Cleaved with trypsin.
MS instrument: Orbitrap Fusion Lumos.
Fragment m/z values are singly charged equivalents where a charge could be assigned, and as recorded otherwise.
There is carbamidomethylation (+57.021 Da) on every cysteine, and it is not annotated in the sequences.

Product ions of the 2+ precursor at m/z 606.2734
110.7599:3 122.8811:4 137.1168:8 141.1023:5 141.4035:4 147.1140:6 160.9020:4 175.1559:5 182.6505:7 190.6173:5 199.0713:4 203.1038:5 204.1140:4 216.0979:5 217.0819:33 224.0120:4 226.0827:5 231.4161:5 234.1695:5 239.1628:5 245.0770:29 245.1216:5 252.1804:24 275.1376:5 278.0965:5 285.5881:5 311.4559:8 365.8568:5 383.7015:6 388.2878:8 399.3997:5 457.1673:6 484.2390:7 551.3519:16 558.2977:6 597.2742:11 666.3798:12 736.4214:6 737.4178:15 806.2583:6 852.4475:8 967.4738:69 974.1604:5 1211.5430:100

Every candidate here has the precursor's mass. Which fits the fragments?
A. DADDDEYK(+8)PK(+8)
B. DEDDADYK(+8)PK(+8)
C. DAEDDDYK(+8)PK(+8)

B; DEDDADYK(+8)PK(+8). The matched b and y ions number 3 for A, 9 for B and 4 for C.

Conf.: 0.99
Interpreted peaks: {"y1-H2O": 137.12, "a2": 217.08, "y2-H2O": 234.17, "b2": 245.08, "y2": 252.18, "y3": 388.29, "y8++": 484.24, "y4": 551.35, "prec-H2O++": 597.27, "y5": 666.38, "y6": 737.42, "y7": 852.45, "y8": 967.47, "prec": 1211.54}